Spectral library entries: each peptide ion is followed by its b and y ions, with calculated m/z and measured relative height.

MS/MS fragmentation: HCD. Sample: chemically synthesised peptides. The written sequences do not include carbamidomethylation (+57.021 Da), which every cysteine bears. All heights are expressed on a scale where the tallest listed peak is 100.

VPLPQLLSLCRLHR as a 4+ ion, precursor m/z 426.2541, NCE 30
    m/z=175.119, I=16 <y1>
    m/z=197.128, I=6 <b2>
    m/z=310.213, I=8 <b3>
    m/z=312.178, I=2 <y2>
    m/z=371.200, I=6 <y5++>
    m/z=407.265, I=4 <b4>
    m/z=425.262, I=1 <y3>
    m/z=427.743, I=10 <y6++>
    m/z=464.935, I=6 <y11+++>
    m/z=471.259, I=100 <y7++>
    m/z=527.801, I=54 <y8++>
    m/z=535.324, I=22 <b5>
    m/z=584.343, I=23 <y9++>
    m/z=648.408, I=13 <b6>
    m/z=696.898, I=15 <y11++>

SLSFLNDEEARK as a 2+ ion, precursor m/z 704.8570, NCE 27
    m/z=147.113, I=5 <y1>
    m/z=201.123, I=42 <b2>
    m/z=288.155, I=28 <b3>
    m/z=303.214, I=3 <y2>
    m/z=374.251, I=11 <y3>
    m/z=431.207, I=7 <y7++>
    m/z=435.224, I=10 <b4>
    m/z=487.749, I=19 <y8++>
    m/z=503.294, I=11 <y4>
    m/z=548.308, I=5 <b5>
    m/z=561.283, I=30 <y9++>
    m/z=604.799, I=100 <y10++>
    m/z=632.336, I=20 <y5>
    m/z=661.341, I=10 <y11++>
    m/z=747.363, I=26 <y6>
    m/z=861.406, I=95 <y7>
    m/z=974.490, I=61 <y8>
    m/z=1121.559, I=30 <y9>
    m/z=1208.591, I=67 <y10>
    m/z=1262.601, I=5 <b11>

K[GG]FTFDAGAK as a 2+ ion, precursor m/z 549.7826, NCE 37
    m/z=147.113, I=28 <y1>
    m/z=218.150, I=16 <y2>
    m/z=275.171, I=30 <y3>
    m/z=346.208, I=71 <y4>
    m/z=390.214, I=8 <b2>
    m/z=461.235, I=31 <y5>
    m/z=491.261, I=8 <b3>
    m/z=608.304, I=25 <y6>
    m/z=638.330, I=2 <b4>
    m/z=709.352, I=100 <y7>
    m/z=753.357, I=4 <b5>
    m/z=824.394, I=3 <b6>
    m/z=856.420, I=56 <y8>

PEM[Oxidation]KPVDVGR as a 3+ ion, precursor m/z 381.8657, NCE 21
    m/z=175.119, I=3 <y1>
    m/z=227.103, I=20 <b2>
    m/z=232.140, I=17 <y2>
    m/z=251.620, I=4 <b4++>
    m/z=300.147, I=15 <b5++>
    m/z=321.682, I=37 <y6++>
    m/z=331.209, I=47 <y3>
    m/z=349.681, I=33 <b6++>
    m/z=374.138, I=12 <b3>
    m/z=385.730, I=9 <y7++>
    m/z=407.194, I=25 <b7++>
    m/z=446.236, I=100 <y4>
    m/z=456.728, I=4 <b8++>
    m/z=459.247, I=52 <y8++>
    m/z=502.233, I=18 <b4>
    m/z=523.769, I=58 <y9++>
    m/z=545.304, I=19 <y5>
    m/z=642.357, I=57 <y6>
    m/z=770.452, I=4 <y7>

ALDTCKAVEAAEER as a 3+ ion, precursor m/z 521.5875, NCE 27
    m/z=175.119, I=5 <y1>
    m/z=185.128, I=20 <b2>
    m/z=252.624, I=2 <y4++>
    m/z=288.143, I=2 <y5++>
    m/z=300.155, I=5 <b3>
    m/z=304.162, I=6 <y2>
    m/z=380.687, I=3 <b7++>
    m/z=401.203, I=1 <b4>
    m/z=402.198, I=1 <y7++>
    m/z=433.204, I=11 <y3>
    m/z=494.742, I=2 <b9++>
    m/z=501.764, I=4 <y9++>
    m/z=504.241, I=18 <y4>
    m/z=575.278, I=24 <y5>
    m/z=581.780, I=9 <y10++>
    m/z=632.304, I=22 <y11++>
    m/z=689.329, I=3 <b6>
    m/z=689.817, I=100 <y12++>
    m/z=704.321, I=24 <y6>
    m/z=746.359, I=6 <y13++>
    m/z=760.366, I=12 <b7>
    m/z=803.389, I=8 <y7>
    m/z=859.434, I=4 <b8>
    m/z=874.427, I=11 <y8>
    m/z=988.477, I=2 <b9>
    m/z=1002.521, I=3 <y9>

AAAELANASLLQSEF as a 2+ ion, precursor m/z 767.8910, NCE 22
    m/z=143.081, I=12 <b2>
    m/z=166.086, I=63 <y1>
    m/z=214.119, I=20 <b3>
    m/z=295.129, I=37 <y2>
    m/z=343.161, I=46 <b4>
    m/z=382.161, I=100 <y3>
    m/z=456.245, I=64 <b5>
    m/z=510.219, I=86 <y4>
    m/z=527.282, I=86 <b6>
    m/z=623.304, I=62 <y5>
    m/z=641.325, I=41 <b7>
    m/z=712.362, I=84 <b8>
    m/z=736.388, I=22 <y6>
    m/z=799.394, I=32 <b9>
    m/z=823.420, I=41 <y7>
    m/z=894.457, I=80 <y8>
    m/z=912.479, I=63 <b10>
    m/z=1008.500, I=49 <y9>
    m/z=1025.563, I=82 <b11>
    m/z=1079.537, I=24 <y10>
    m/z=1153.621, I=60 <b12>
    m/z=1192.621, I=12 <y11>
    m/z=1240.653, I=23 <b13>
    m/z=1369.696, I=8 <b14>

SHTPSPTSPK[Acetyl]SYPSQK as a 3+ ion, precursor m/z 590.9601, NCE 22
    m/z=147.113, I=1 <y1>
    m/z=225.098, I=3 <b2>
    m/z=326.146, I=4 <b3>
    m/z=354.669, I=3 <b7++>
    m/z=398.185, I=4 <b8++>
    m/z=459.256, I=7 <y4>
    m/z=488.759, I=100 <y8++>
    m/z=510.231, I=3 <b5>
    m/z=531.764, I=6 <b10++>
    m/z=532.275, I=19 <y9++>
    m/z=575.280, I=2 <b11++>
    m/z=622.320, I=3 <y5>
    m/z=631.325, I=2 <y11++>
    m/z=656.812, I=1 <b12++>
    m/z=705.338, I=1 <b13++>
    m/z=708.331, I=7 <b7>
    m/z=709.352, I=12 <y6>
    m/z=723.367, I=2 <y13++>
    m/z=773.891, I=2 <y14++>
    m/z=795.363, I=23 <b8>
    m/z=879.457, I=2 <y7>
    m/z=976.510, I=18 <y8>
    m/z=1063.542, I=2 <y9>

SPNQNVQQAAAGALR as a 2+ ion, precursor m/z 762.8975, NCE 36
    m/z=175.119, I=25 <y1>
    m/z=185.092, I=18 <b2>
    m/z=288.203, I=6 <y2>
    m/z=299.135, I=9 <b3>
    m/z=359.240, I=3 <y3>
    m/z=416.262, I=19 <y4>
    m/z=427.194, I=16 <b4>
    m/z=487.299, I=23 <y5>
    m/z=541.237, I=10 <b5>
    m/z=558.336, I=33 <y6>
    m/z=629.373, I=52 <y7>
    m/z=640.305, I=8 <b6>
    m/z=757.432, I=53 <y8>
    m/z=885.490, I=100 <y9>
    m/z=984.559, I=49 <y10>
    m/z=1098.601, I=58 <y11>
    m/z=1226.660, I=24 <y12>
    m/z=1237.592, I=3 <b13>
    m/z=1340.703, I=18 <y13>

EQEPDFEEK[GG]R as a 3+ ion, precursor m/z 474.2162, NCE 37
    m/z=175.119, I=52 <y1>
    m/z=258.108, I=20 <b2>
    m/z=387.151, I=9 <b3>
    m/z=411.709, I=2 <y5++>
    m/z=417.257, I=66 <y2>
    m/z=517.749, I=15 <y7++>
    m/z=546.299, I=100 <y3>
    m/z=599.231, I=3 <b5>
    m/z=675.342, I=89 <y4>
    m/z=822.410, I=59 <y5>
    m/z=937.437, I=63 <y6>
    m/z=1034.490, I=7 <y7>

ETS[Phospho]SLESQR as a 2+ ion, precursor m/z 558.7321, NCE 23
    m/z=175.119, I=13 <y1>
    m/z=231.098, I=11 <b2>
    m/z=303.178, I=12 <y2>
    m/z=390.210, I=85 <y3>
    m/z=398.096, I=3 <b3>
    m/z=443.687, I=3 <y7++>
    m/z=485.128, I=1 <b4>
    m/z=494.211, I=7 <y8++>
    m/z=519.252, I=100 <y4>
    m/z=598.212, I=3 <b5>
    m/z=632.336, I=27 <y5>
    m/z=719.368, I=13 <y6>
    m/z=727.255, I=3 <b6>
    m/z=886.367, I=21 <y7>

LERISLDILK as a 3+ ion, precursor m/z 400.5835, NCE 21
    m/z=147.113, I=7 <y1>
    m/z=243.134, I=2 <b2>
    m/z=256.663, I=2 <b4++>
    m/z=260.197, I=6 <y2>
    m/z=300.179, I=5 <b5++>
    m/z=301.200, I=2 <y5++>
    m/z=356.721, I=1 <b6++>
    m/z=373.281, I=7 <y3>
    m/z=399.235, I=3 <b3>
    m/z=401.258, I=15 <y7++>
    m/z=414.235, I=6 <b7++>
    m/z=470.777, I=1 <b8++>
    m/z=479.308, I=21 <y8++>
    m/z=488.308, I=21 <y4>
    m/z=512.319, I=2 <b4>
    m/z=543.830, I=100 <y9++>
    m/z=599.351, I=13 <b5>
    m/z=601.392, I=8 <y5>
    m/z=688.424, I=5 <y6>
    m/z=712.435, I=2 <b6>
    m/z=827.462, I=8 <b7>
    m/z=940.546, I=6 <b8>

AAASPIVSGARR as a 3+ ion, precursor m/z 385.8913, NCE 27
    m/z=143.081, I=19 <b2>
    m/z=175.119, I=5 <y1>
    m/z=214.119, I=4 <b3>
    m/z=301.151, I=1 <b4>
    m/z=323.193, I=4 <y6++>
    m/z=379.735, I=4 <y7++>
    m/z=428.262, I=57 <y8++>
    m/z=459.279, I=2 <y4>
    m/z=471.778, I=39 <y9++>
    m/z=507.296, I=100 <y10++>
    m/z=542.815, I=26 <y11++>
    m/z=546.311, I=5 <y5>
    m/z=645.379, I=6 <y6>
    m/z=758.463, I=1 <y7>